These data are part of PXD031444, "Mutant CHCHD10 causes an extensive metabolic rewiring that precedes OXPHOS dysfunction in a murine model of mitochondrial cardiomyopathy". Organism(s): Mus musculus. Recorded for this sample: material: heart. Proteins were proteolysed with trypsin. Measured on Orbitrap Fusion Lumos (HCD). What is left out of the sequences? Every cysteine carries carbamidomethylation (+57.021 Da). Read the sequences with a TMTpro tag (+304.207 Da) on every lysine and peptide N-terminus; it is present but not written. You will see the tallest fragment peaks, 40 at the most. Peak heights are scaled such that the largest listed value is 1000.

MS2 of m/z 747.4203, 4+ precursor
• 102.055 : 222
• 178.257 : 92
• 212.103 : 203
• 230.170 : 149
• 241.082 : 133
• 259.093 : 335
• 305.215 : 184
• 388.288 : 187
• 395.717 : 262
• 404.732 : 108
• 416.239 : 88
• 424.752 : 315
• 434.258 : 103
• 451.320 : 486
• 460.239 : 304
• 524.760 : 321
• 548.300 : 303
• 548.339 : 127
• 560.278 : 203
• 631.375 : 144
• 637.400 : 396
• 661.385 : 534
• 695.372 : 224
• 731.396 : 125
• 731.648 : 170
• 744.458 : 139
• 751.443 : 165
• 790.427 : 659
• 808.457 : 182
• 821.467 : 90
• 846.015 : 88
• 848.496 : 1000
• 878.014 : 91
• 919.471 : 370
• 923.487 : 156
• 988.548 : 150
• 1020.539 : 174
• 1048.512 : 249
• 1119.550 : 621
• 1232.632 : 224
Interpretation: ENLEEEAIIM[+15.9949]KDVPNWK (fairly high, 90%)
Modifications: oxidation on M10 | Chemical formula: C115[13C]21H219N25[15N]6O40S | Cleavages seen: 14 of 16 | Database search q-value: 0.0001 | Source protein: NADH dehydrogenase [ubiquinone] 1 alpha subcomplex subunit 13 (Ndufa13, Q9ERS2) | Position in protein: 89-105 | Organism: Mus musculus
Interpreted peaks:
• 102.055 : 222 imm E
• 178.257 : 92 ?
• 212.103 : 203 internal PN
• 230.170 : 149 ?
• 241.082 : 133 internal EE-H2O
• 259.093 : 335 internal EE
• 305.215 : 184 whole tag
• 388.288 : 187 ?
• 395.717 : 262 ?
• 404.732 : 108 ?
• 416.239 : 88 y4-NH3^2
• 424.752 : 315 y4^2
• 434.258 : 103 b1
• 451.320 : 486 y1
• 460.239 : 304 ?
• 524.760 : 321 ?
• 548.300 : 303 b2
• 548.339 : 127 internal KD
• 560.278 : 203 ?
• 631.375 : 144 ?
• 637.400 : 396 y2
• 661.385 : 534 b3
• 695.372 : 224 internal M[+15.9949]KD
• 731.396 : 125 ?
• 731.648 : 170 ?
• 744.458 : 139 internal KDVP
• 751.443 : 165 y3
• 790.427 : 659 b4
• 808.457 : 182 internal IM[+15.9949]KD
• 821.467 : 90 y8^2
• 846.015 : 88 y9-CH4SO^2
• 848.496 : 1000 y4
• 878.014 : 91 y9^2
• 919.471 : 370 b5
• 923.487 : 156 ?
• 988.548 : 150 ?
• 1020.539 : 174 b12^2
• 1048.512 : 249 b6
• 1119.550 : 621 b7
• 1232.632 : 224 b8